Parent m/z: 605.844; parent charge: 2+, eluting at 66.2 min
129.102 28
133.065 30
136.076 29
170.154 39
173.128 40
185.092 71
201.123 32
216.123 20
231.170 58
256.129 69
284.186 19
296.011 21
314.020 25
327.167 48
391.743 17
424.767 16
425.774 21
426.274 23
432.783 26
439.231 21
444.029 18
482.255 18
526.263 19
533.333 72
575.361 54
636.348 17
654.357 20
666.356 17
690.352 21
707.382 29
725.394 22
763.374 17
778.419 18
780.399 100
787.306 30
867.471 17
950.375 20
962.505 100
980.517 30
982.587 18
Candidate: (ac)-AAAAKPNNLSLV 99%
Modifications: acetylation on the N-terminus; Molecular formula: C53H91N15O17; Calculated mass: 1209.6717 Da; Matched intensity: 47%; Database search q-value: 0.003; Taxon: Homo sapiens; Residues whose order the peaks leave open: A1-A2, K5-N7, L9-S10, L11-V12
Fragment annotation:
m/z 231.17: y2
m/z 185.09: b2
m/z 256.13: b3
m/z 327.17: b4
m/z 666.36: b7
m/z 780.40: b8
m/z 980.52: b10
m/z 763.37: b8-17
m/z 962.51: b10-18
m/z 173.13: int. LS-28
m/z 201.12: int. LS
m/z 439.23: int. PNNL
m/z 526.26: int. PNNLS

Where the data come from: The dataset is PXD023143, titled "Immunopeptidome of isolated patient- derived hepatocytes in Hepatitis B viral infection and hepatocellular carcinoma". Material from Homo sapiens was analysed. Experimental condition: extract: HLA-I bound peptides (immunoprecipitation). Enzyme field: none; sample not digested. Instrument and fragmentation method: Orbitrap Fusion Lumos, HCD.